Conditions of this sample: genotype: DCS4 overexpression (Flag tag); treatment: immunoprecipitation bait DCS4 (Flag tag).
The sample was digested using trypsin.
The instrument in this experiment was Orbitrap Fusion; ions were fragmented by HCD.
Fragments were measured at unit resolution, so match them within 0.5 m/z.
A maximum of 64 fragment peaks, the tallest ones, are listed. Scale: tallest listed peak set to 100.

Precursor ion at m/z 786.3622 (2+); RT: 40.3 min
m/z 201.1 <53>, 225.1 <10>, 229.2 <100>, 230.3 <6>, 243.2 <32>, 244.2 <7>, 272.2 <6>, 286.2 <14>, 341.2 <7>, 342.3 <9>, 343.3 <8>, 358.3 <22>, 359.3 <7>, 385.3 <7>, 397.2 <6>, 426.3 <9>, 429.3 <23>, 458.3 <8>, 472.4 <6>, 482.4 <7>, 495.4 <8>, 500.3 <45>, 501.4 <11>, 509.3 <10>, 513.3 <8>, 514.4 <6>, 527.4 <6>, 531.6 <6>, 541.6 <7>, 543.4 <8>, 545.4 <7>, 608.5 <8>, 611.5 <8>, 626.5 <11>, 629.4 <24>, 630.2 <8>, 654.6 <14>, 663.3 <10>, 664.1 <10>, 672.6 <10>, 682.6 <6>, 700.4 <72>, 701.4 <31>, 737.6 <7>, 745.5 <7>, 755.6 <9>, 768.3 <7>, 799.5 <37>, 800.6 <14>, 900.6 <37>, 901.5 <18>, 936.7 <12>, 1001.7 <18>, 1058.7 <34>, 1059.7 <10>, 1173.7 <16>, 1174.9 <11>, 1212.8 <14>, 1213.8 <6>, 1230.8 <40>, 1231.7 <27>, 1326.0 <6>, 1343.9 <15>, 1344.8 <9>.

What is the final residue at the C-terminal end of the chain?
That is histidine (H).

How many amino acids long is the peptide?
A total of 16 residues.

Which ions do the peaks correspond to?
243.2 is y2, 358.3 is y3, 429.3 is y4, 500.3 is y5, 629.4 is y6, 700.4 is y7, 799.5 is y8, 900.6 is y9, 1001.7 is y10, 1058.7 is y11, 1173.7 is y12, 1230.8 is y13, 1343.9 is y14, 229.2 is b2, 342.3 is b3, 225.1 is y2-H2O, 341.2 is y3-NH3, 482.4 is y5-H2O, 611.5 is y6-H2O, 682.6 is y7-H2O, 654.6 is b7-H2O, 755.6 is b8-H2O, 201.1 is a2, 543.4 is a6, 745.5 is a8, 672.6 is b7 or y14^2, 359.3 is y3 13C, 501.4 is y5 13C, 630.2 is y6 13C, 701.4 is y7 13C, 800.6 is y8 13C, 901.5 is y9 13C, 1059.7 is y11 13C, 1174.9 is y12 13C, 1231.7 is y13 13C, 1344.8 is y14 13C

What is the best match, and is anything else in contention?
VELGDGTTVAEAADSH
Probability: 99%

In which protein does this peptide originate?
Pyrophosphate--fructose 6-phosphate 1-phosphotransferase subunit alpha 1 (PFP-ALPHA1, Q9SYP2), residues 36 to 51; it is shared, with other genes numbering 1.

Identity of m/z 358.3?
Assignment for m/z 358.3: y3, i.e. the last 3 residues (DSH), charge 1+.

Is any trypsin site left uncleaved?
No.

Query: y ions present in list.
y2, y3, y4, y5, y6, y7, y8, y9, y10, y11, y12, y13 and y14.